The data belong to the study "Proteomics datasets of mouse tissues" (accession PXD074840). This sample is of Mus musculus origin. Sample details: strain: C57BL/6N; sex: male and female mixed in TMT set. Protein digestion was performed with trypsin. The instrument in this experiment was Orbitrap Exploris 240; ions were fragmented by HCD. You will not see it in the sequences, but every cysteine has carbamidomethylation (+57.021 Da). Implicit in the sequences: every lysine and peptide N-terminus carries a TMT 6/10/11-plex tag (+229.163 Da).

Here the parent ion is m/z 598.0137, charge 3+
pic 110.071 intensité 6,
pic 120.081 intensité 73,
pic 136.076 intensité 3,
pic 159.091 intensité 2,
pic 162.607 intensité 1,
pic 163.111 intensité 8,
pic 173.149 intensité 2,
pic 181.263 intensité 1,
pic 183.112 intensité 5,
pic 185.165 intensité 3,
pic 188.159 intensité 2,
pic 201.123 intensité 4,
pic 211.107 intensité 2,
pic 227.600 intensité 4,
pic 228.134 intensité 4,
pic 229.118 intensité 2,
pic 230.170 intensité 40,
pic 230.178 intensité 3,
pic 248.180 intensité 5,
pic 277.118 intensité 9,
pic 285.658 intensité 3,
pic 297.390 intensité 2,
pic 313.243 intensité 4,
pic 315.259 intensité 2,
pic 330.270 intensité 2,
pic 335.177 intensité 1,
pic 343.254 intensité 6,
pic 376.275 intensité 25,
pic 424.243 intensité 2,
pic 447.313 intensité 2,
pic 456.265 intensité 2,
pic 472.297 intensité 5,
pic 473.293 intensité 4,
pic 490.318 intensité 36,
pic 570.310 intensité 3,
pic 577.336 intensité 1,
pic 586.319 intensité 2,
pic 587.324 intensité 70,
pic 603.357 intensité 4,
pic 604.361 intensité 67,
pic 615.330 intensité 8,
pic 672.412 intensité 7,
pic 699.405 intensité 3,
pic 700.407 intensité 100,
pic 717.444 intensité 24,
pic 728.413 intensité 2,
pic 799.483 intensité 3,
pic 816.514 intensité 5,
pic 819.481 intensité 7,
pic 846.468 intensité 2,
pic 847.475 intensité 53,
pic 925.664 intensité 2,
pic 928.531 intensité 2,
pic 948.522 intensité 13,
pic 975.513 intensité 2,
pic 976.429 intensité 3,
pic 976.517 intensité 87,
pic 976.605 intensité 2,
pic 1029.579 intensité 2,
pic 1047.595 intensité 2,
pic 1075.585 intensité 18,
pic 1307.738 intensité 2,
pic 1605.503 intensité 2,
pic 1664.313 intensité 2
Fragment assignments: 376.275 -> y1 +K; 490.318 -> y2 +N; 604.361 -> y3 +N; 717.444 -> y4 +L; 816.514 -> y5 +V; 603.357 -> y8 2+ +LFE; 343.254 -> b1 +L; 472.297 -> b2 +E; 587.324 -> b3 +D; 700.407 -> b4 +L; 847.475 -> b5 +F; 976.517 -> b6 +E; 1075.585 -> b7 +V; 473.293 -> y2-NH3; 799.483 -> y5-NH3; 928.531 -> y6-NH3; 315.259 -> a1; 672.412 -> a4; 819.481 -> a5; 948.522 -> a6; 1047.595 -> a7; 201.123 -> int. DL-CO; 228.134 -> int. LN; 229.118 -> int. DL; 277.118 -> int. FE; 120.081 -> imm(F); 230.170 -> tag ion
Peptide: LEDLFEVLNNK (confident)
Formula: C76[13C]8H136N16[15N]2O24
Calculated monoisotopic mass: 1791.0184 Da
Share of listed intensity explained: 87%
Stretches of unproven order: none